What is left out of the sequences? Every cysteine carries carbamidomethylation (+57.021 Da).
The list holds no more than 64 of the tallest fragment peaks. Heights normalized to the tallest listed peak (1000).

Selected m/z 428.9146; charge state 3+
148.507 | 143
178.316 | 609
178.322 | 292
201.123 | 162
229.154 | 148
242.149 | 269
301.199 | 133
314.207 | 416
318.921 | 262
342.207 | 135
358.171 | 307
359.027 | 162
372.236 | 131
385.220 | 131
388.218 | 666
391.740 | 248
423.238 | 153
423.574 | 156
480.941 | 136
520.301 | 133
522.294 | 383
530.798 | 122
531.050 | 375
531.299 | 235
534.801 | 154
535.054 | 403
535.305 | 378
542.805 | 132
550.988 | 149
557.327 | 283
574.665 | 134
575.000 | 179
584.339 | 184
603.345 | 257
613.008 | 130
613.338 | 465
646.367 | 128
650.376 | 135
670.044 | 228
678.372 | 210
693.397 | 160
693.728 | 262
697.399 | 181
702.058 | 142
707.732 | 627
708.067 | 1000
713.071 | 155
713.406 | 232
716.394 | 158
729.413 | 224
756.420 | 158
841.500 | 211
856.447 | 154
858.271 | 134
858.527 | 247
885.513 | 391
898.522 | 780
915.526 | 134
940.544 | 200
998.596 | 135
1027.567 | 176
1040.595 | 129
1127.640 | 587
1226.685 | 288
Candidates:
1. LQEEIVRLER (95%)
Molecular formula: C55H97N17O18 | Precursor mass error: +1.7 ppm | Matched intensity: 26% | Bond coverage: 6 of 9 | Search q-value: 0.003 | Observed mass: 1283.722 Da | Residues the ladder does not order: L1-Q2, E4-V6
Fragment ions:
522.29	y8^2
557.33	z4
898.52	z7
1027.57	z8
242.15	b2
388.22	c3
729.41	c6
885.51	c7
998.60	c8
1127.64	c9
423.24	p-NH3^3
423.57	p-NH3^3 13C

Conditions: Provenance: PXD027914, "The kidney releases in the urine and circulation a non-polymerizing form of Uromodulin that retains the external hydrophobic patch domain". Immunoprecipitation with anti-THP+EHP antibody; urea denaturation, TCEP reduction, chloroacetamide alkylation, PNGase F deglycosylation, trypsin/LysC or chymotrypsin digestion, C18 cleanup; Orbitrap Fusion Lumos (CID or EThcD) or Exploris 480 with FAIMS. Recorded for this sample: organism: Homo sapiens; method: Orbitrap Fusion Lumos, trypsin digest, EThcD. Proteolysis: trypsin. Frag. method: EThcD.